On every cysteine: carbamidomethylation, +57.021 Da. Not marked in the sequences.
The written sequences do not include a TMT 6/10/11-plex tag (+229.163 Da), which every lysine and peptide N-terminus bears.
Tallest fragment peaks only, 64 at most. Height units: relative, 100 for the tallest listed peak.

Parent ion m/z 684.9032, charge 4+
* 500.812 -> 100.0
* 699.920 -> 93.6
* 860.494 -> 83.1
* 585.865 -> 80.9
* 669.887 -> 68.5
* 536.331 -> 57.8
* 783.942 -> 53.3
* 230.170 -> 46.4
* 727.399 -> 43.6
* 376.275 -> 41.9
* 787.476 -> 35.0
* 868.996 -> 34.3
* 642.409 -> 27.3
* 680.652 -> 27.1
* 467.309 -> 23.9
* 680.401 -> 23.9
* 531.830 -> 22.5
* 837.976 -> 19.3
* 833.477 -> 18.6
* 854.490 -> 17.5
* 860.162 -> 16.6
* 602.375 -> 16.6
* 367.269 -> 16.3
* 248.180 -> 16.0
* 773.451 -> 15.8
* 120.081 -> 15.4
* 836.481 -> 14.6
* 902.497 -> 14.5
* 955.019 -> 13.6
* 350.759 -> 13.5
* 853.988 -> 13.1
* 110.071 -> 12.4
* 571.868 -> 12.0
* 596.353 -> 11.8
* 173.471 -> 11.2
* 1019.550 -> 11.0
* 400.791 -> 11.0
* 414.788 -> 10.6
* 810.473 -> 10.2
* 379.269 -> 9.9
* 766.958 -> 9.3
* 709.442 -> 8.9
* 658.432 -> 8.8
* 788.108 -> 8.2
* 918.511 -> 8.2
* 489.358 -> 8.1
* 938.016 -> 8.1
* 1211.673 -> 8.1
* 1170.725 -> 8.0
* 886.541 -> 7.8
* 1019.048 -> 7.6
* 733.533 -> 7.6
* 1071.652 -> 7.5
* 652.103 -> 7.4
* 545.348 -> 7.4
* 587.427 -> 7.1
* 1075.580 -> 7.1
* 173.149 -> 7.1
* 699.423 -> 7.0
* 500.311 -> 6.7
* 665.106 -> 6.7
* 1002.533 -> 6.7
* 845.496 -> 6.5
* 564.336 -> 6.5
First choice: KLGAGDAVIDFEEAEKK (very high)
Mods: only the fixed ones; Chemical formula: C112[13C]16H210N24[15N]4O36; Precursor error: -1.6 ppm; Matched intensity: 71%; Bonds covered: 15 of 16; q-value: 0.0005; Measured neutral mass: 2735.584 Da; Order not shown by the fragments: G5-D6
Interpreted peaks: imm(F) 120.081, tag ion 230.170, b2++ 350.759, y2++ 367.269, y1+ 376.275, b3++ 379.269, b4++ 414.788, y4++ 467.309, b6++ 500.812, y5++ 531.830, b7++ 536.331, b8++ 585.865, b1+ 587.427, y6++ 596.353, b9++ 642.409, y7++ 669.887, prec-H2O++++ 680.401, prec-NH3++++ 680.652, b10++ 699.920, y8++ 727.399, y2+ 733.533, b11++ 773.451, y9++ 783.942, y10++ 833.477, b12++ 837.976, y11++ 868.996, b13++ 902.497, b14++ 938.016, y13++ 955.019, b15++ 1002.533, y15++ 1019.048, y15++ isotope 1019.550, b7+ 1071.652, y16++ 1075.580, b8+ 1170.725

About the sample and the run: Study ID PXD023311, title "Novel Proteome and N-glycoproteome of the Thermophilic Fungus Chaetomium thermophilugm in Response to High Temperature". Sampled organism(s): Thermochaetoides thermophila. The sample: strain: CGMCC 3.17990; material: mycelium; medium: CCM medium; time: 3 days growth; temperature: 30, 50 and 55 °C mixed in one TMT set; fraction: 16. Digestion of the proteins employed trypsin. MS/MS on Q Exactive Plus, fragmentation by HCD.